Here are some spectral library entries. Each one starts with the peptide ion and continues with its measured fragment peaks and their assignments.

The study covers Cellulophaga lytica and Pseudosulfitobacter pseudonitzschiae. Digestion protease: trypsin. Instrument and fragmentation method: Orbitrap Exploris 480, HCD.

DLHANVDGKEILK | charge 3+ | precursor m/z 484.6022
101.071 (rel. 10)
110.071 (rel. 12) "immonium H"
120.081 (rel. 7)
129.102 (rel. 30) "y1-H2O"
130.086 (rel. 11) "y1-NH3"
136.076 (rel. 7)
145.097 (rel. 98)
147.113 (rel. 15) "y1"
157.134 (rel. 5)
169.134 (rel. 9)
173.092 (rel. 73)
186.124 (rel. 4)
187.144 (rel. 8) "y3++"
191.119 (rel. 4)
197.128 (rel. 6)
201.123 (rel. 11) "a2"
204.136 (rel. 6)
215.139 (rel. 10)
260.198 (rel. 4) "y2"
286.176 (rel. 8)
318.178 (rel. 16)
344.226 (rel. 15) "y6++"
366.178 (rel. 9) "b3"
376.185 (rel. 11)
389.204 (rel. 10)
408.563 (rel. 11) "y11+++"
420.711 (rel. 5)
424.725 (rel. 10)
433.206 (rel. 9)
437.219 (rel. 5) "b4"
462.747 (rel. 6)
466.248 (rel. 4)
475.252 (rel. 11)
502.324 (rel. 8) "y4"
522.268 (rel. 7)
523.268 (rel. 11)
537.241 (rel. 4)
540.257 (rel. 6) "b10++"
543.809 (rel. 5) "y10++"
551.259 (rel. 8) "b5"
560.305 (rel. 12)
580.273 (rel. 19)
581.276 (rel. 34)
596.802 (rel. 5) "b11++"
612.340 (rel. 14) "y11++"
637.355 (rel. 4)
650.326 (rel. 5) "b6"
664.308 (rel. 7)
665.296 (rel. 6)
681.320 (rel. 33)
682.324 (rel. 71)
687.442 (rel. 7) "y6"
693.377 (rel. 8)
694.381 (rel. 14)
722.383 (rel. 4)
751.371 (rel. 7)
765.354 (rel. 6) "b7"
772.458 (rel. 8)
777.395 (rel. 11)
793.428 (rel. 6)
794.412 (rel. 27)
795.412 (rel. 100)
802.471 (rel. 6) "y7"
866.448 (rel. 12)
Confidence: secure